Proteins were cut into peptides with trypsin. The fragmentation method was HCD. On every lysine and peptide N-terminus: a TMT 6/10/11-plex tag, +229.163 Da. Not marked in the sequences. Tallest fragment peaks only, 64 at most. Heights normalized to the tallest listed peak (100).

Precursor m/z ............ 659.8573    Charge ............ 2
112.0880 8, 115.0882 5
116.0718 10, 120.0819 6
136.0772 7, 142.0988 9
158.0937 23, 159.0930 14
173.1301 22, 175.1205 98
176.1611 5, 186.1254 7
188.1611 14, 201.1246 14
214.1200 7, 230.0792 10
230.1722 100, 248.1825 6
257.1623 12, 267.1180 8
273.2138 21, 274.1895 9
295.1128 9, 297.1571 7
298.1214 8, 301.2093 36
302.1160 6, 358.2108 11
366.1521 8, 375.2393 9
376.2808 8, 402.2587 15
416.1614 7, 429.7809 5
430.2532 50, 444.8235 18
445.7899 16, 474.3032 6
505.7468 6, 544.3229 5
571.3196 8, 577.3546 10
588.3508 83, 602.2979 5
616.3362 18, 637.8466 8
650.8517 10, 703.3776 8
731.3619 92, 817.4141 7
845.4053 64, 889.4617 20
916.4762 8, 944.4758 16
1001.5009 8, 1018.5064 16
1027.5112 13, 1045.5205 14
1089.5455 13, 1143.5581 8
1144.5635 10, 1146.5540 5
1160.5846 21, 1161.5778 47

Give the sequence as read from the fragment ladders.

The precursor is at m/z 659.8573, its charge is 2+, and its neutral mass is 1317.700 Da.

y ladder as read from the C-terminus, with water plus a proton (19.018) as the base:
y1 175.1205: +156.1027 = R
y2 274.1895: +99.0690 = V
y3 375.2393: +101.0498 = T
y4 474.3032: +99.0639 = V
y5 588.3508: +114.0476 = N
y6 703.3776: +115.0268 = D
y7 889.4617: +186.0841 = W
y8 1018.5064: +129.0447 = E
The last y ion falls 300.20 short of MH+, which corresponds to A with the terminal +229.16

We read the b series from the N-terminus, starting from a proton (1.007):
b1 301.2093: +300.2020 = A with the terminal +229.16
b2 430.2532: +129.0439 = E
b3 616.3362: +186.0830 = W
b4 731.3619: +115.0257 = D
b5 845.4053: +114.0434 = N
b6 944.4758: +99.0705 = V
b7 1045.5205: +101.0447 = T
The last b ion falls 255.18 short of MH+ minus water, which corresponds to a mass that would fit R + V

Peptide match AEWDNVTVR; calc. mass 1317.688 Da.

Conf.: firm, 99%
Labelled peaks:
- 175.1205: y(1)
- 274.1895: y(2)
- 375.2393: y(3)
- 474.3032: y(4)
- 588.3508: y(5)
- 703.3776: y(6)
- 889.4617: y(7)
- 1018.5064: y(8)
- 301.2093: b(1)
- 430.2532: b(2)
- 616.3362: b(3)
- 731.3619: b(4)
- 845.4053: b(5)
- 944.4758: b(6)
- 1045.5205: b(7)
- 158.0937: y(1)-NH3
- 257.1623: y(2)-NH3
- 358.2108: y(3)-NH3
- 571.3196: y(5)-NH3
- 1027.5112: b(7)-H2O
- 273.2138: a(1)
- 402.2587: a(2)
- 817.4141: a(5)
- 916.4762: a(6)
- 650.8517: prec-H2O 2+
- 173.1301: int(VT-CO)
- 186.1254: int(NV-CO)
- 201.1246: int(VT)
- 214.1200: int(NV)
- 230.0792: int(DN)
- 302.1160: int(WD)
- 416.1614: int(WDN)
- 112.0880: imm R-NH3
- 159.0930: imm W
- 230.1722: intact tag